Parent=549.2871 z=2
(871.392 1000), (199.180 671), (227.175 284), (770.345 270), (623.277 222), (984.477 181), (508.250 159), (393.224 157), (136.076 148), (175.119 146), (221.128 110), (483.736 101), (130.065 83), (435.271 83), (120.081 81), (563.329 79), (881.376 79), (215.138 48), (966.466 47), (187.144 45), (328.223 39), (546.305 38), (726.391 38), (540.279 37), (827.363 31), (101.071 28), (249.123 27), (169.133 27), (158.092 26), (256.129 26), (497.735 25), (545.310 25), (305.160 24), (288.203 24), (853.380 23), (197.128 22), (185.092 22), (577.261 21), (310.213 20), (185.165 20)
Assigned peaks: 175.119 y1, 393.224 y3, 508.250 y4, 623.277 y5, 770.345 y6, 871.392 y7, 984.477 y8, 227.175 b2, 328.223 b3, 158.092 y1-NH3, 305.160 y2-NH3, 853.380 y7-H2O, 966.466 y8-H2O, 483.736 y8-H2O(2+), 310.213 b3-H2O, 199.180 a2, 540.279 precursor-H2O(2+), 187.144 internal LT-CO, 197.128 internal LT-H2O, 215.138 internal LT, 221.128 internal TF-CO, 249.123 internal TF, 120.081 immonium F
Rank 1: ILTFDDAFR, 99%
Modifications: none | Precursor error: +3.9 ppm | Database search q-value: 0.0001 | Protein match: AAA+ ATPase domain-containing protein (Mp_4g17880, A0AAF6BB02) | Taxon: Marchantia polymorpha | Observed mass: 1096.560 Da | Residues the ladder does not order: A7-F8

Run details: Taxon: Marchantia polymorpha. Sample details: run type: fraction series; material: thallus with rhizoids; pooled conditions: Tak-1, Tak-2, Mpfer-1, Mpmri-1; extract: strong cation exchange fractionation; fraction: SCX fraction 8. Protease for the digest: trypsin. How were the spectra acquired? On Q Exactive Plus, using HCD.